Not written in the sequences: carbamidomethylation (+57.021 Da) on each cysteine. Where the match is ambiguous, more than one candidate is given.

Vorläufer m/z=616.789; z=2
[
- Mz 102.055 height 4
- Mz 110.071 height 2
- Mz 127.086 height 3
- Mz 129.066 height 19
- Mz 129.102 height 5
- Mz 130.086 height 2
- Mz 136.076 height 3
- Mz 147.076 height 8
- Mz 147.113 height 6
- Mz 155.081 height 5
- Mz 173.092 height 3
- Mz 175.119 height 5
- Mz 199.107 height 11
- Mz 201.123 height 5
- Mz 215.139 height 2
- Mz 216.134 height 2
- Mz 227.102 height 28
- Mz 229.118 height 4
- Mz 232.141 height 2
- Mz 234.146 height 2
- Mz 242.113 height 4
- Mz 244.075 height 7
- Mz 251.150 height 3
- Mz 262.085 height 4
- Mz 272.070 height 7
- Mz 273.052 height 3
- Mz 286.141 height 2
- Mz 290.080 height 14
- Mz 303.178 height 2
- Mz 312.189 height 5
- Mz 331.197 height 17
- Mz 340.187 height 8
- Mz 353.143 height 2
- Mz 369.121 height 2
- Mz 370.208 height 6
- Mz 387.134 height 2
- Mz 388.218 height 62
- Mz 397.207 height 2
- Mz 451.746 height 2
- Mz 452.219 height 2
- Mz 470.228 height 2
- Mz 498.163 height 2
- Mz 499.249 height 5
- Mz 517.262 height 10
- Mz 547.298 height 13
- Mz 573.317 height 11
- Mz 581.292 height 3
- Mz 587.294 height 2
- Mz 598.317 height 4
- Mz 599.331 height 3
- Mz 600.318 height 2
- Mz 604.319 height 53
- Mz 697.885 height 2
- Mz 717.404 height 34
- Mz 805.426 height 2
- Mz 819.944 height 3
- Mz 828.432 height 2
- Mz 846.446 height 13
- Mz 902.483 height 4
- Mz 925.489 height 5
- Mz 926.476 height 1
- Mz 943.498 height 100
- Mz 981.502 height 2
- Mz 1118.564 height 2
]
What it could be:
1. ECPEIGPFAGR, 0.99
Mods: only the fixed ones
Explained intensity: 61%
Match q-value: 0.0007
Neutral mass: 1231.563 Da
Order taken from the database: E1-C2, P7-F8
Identified fragments:
  102.055 a1
  127.086 int GP-CO
  129.066 int AG
  155.081 int GP
  175.119 y1
  199.107 int PE-CO
  227.102 int PE
  232.141 y2
  262.085 a2
  272.070 b2-H2O
  290.080 b2
  303.178 y3
  340.187 int PEI
  369.121 b3-H2O
  387.134 b3
  397.207 int PEIG
  498.163 b4-H2O
  547.298 y5
  587.294 y6-NH3
  604.319 y6
  717.404 y7
  828.432 y8-H2O
  846.446 y8
  925.489 y9-H2O
  926.476 y9-NH3
  943.498 y9

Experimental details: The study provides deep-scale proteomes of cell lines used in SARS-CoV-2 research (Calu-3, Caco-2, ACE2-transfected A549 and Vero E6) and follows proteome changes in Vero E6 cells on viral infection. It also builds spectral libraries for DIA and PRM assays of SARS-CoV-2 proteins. Digestion: trypsin. Data were collected on Orbitrap Fusion Lumos.